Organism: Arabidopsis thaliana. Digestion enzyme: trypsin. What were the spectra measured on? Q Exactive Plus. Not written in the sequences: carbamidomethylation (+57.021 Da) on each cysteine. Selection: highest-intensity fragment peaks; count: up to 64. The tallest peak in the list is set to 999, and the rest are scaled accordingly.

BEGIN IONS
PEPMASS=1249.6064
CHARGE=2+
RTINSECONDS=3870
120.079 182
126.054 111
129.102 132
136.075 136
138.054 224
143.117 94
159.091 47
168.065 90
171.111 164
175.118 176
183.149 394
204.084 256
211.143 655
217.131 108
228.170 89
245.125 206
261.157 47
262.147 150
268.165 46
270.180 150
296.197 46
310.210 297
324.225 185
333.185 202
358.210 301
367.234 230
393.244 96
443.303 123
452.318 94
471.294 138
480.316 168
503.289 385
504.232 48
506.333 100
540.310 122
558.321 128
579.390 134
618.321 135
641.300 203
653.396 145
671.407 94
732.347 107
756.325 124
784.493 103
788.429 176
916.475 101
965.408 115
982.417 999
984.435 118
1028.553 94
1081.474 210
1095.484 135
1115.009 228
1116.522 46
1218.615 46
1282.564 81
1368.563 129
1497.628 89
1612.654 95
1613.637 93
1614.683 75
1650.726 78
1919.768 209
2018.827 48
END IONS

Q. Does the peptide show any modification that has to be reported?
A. Yes, this peptide carries oxidation on M10.

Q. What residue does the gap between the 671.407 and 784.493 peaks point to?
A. The residue mass of leucine or isoleucine (L/I) is 113.084, which matches the gap of 113.086.

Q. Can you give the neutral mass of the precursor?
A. Applying (m/z − 1.00728) × 2 yields 2497.198 Da.

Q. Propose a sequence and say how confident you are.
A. FPIISILEDM(ox)LEVPEDHNNEK (confidence 99%)

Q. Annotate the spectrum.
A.
mz,ion
504.232,y_4
641.300,y_5
756.325,y_6
982.417,y_8
1081.474,y_9
245.125,b_2
358.210,b_3
471.294,b_4
558.321,b_5
671.407,b_6
784.493,b_7
1028.553,b_9
129.102,y_1-H2O
965.408,y_8-NH3
540.310,b_5-H2O
653.396,b_6-H2O
217.131,a_2
324.225,int. PII
120.079,Imm-F

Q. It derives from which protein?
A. 17.6 kDa class II heat shock protein (HSP17.6, P29830), residues 6 to 26.

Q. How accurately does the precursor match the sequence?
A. The error is -2.6 ppm, given a calculated m/z of 1249.6096.

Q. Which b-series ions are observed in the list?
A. b2, b3, b4, b5, b6, b7 and b9.